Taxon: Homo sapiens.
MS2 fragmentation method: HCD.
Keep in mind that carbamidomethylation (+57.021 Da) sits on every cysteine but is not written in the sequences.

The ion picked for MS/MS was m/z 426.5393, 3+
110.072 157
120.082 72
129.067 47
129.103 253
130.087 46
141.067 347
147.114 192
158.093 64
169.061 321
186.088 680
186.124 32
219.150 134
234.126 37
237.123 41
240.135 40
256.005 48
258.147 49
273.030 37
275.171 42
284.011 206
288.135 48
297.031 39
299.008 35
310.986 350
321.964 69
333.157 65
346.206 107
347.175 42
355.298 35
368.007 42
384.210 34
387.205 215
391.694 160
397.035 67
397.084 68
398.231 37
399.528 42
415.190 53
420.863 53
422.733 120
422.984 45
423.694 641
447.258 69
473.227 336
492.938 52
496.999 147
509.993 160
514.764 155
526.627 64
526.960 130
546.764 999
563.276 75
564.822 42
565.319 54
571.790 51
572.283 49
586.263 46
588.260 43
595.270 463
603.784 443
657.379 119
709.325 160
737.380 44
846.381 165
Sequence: ANFVHM[Oxidation]DTAQK 99%
Modified residues: oxidation on M6; Elemental formula: C54H84N16O18S; Monoisotopic mass: 1276.5870 Da; Precursor mass error: +7.1 ppm; Matched intensity: 63%; Cleavages seen: 9 of 10; Species: Homo sapiens
Interpreted peaks: 147.114 [y1]; 275.171 [y2]; 346.206 [y3]; 447.258 [y4]; 709.325 [y6]; 846.381 [y7]; 423.694 [y7 2+]; 473.227 [y8 2+]; 546.764 [y9 2+]; 603.784 [y10 2+]; 186.088 [b2]; 333.157 [b3]; 129.103 [y1-H2O]; 130.087 [y1-NH3]; 258.147 [y2-NH3]; 391.694 [y7-CH4SO 2+]; 514.764 [y9-CH4SO 2+]; 595.270 [y10-NH3 2+]; 169.061 [b2-NH3]; 158.093 [a2]; 420.863 [precursor-NH3 3+]; 110.072 [immonium H]; 120.082 [immonium F]